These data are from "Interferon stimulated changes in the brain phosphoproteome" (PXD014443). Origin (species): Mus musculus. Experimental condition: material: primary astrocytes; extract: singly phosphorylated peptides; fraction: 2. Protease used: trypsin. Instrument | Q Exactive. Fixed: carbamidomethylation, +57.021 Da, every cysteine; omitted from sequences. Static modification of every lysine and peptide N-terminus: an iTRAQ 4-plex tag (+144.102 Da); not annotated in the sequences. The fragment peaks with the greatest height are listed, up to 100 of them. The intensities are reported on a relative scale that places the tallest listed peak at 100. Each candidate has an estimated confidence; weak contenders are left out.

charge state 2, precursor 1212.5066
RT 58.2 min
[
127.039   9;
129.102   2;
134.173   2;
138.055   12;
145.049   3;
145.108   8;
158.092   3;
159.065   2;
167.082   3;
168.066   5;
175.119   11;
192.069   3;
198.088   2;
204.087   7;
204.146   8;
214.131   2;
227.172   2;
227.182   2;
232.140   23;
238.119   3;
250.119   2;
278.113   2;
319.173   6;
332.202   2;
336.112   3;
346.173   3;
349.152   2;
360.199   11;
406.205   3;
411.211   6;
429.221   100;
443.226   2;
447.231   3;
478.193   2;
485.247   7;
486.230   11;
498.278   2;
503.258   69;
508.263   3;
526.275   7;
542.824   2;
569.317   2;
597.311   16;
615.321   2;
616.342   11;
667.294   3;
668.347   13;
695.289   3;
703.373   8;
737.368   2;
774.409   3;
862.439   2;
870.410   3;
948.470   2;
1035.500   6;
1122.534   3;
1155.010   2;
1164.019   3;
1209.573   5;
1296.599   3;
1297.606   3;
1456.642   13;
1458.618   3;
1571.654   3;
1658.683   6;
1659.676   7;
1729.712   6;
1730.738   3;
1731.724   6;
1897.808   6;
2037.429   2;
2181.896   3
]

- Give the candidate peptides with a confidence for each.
  SQS[Phospho]PAASDCSSSSSSASLPSSGR
Confidence: 98%

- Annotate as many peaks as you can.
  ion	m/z
b3-98	429.22
y5	503.26
b1	232.14
b5-98	597.31
y15	1456.64
b6-98	668.35
y5-17	486.23
b2	360.20
y6	616.34
y1	175.12
a1	204.15
whole tag	145.11
y7	703.37
b4-98	526.28
y5-18	485.25
y17 isotope	1659.68
y3	319.17
y20	1897.81
y17	1658.68
y11	1035.50
y18	1729.71
y13	1209.57
y8	774.41
y16	1571.65
b8-98	870.41
y4	406.21
a5	667.29
y1-17	158.09
y14 isotope	1297.61
y14	1296.60
y12	1122.53
b5	695.29
y10	948.47
y2-18	214.13
a2	332.20

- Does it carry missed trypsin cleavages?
  The peptide contains none.